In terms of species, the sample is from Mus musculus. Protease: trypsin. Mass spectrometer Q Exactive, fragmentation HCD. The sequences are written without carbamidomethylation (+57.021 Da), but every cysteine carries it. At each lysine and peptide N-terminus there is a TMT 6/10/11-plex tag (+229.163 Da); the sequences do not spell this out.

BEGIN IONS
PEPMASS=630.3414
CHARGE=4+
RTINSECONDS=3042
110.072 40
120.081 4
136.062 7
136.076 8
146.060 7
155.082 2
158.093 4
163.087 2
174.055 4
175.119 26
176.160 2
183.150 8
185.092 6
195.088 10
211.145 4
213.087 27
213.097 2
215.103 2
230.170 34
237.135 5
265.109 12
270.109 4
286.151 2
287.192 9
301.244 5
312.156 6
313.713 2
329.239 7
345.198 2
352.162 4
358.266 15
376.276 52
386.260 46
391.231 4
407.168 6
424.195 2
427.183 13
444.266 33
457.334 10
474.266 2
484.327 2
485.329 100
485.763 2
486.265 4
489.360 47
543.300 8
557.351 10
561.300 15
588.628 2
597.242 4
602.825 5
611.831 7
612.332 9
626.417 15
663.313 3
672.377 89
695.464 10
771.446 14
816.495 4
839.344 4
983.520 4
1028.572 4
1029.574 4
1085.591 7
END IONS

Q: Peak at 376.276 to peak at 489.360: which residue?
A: The distance between the peaks is 113.084, which fits the residue mass of leucine or isoleucine (L/I), 113.084.

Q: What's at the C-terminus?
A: Lysine, K.

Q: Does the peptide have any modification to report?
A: Yes, the peptide bears oxidation to kynurenine on W15.

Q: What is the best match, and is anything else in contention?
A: VDIDVPDVDVHGPDW(+3.99)HLK, 0.90

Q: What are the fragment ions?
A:
b4 672.377
y1 376.276
y2 489.360
imm H 110.072
cleaved tag 230.170
b2 444.266
internal PD 213.087
y1-H2O 358.266
y3 626.417
b5 771.446
internal DVPD 427.183
b3 557.351
internal HG 195.088
y8^2+ isotope 612.332
y7^2+ 543.300
y7 1085.591
y8^2+ 611.831
b1 329.239
internal PD-CO 185.092
internal DVP 312.156
internal HGPD 407.168
y8-H2O^2+ 602.825
a1 301.244
internal VH 237.135
y6 isotope 1029.574
internal GPD 270.109
b7 983.520
internal DVH 352.162
y6 1028.572
y4 816.495
internal PDVDVH 663.313
internal GP 155.082
internal DV 215.103
y3^2+ 313.713

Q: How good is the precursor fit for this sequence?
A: The m/z calculates to 630.3390, so the error is +3.8 ppm.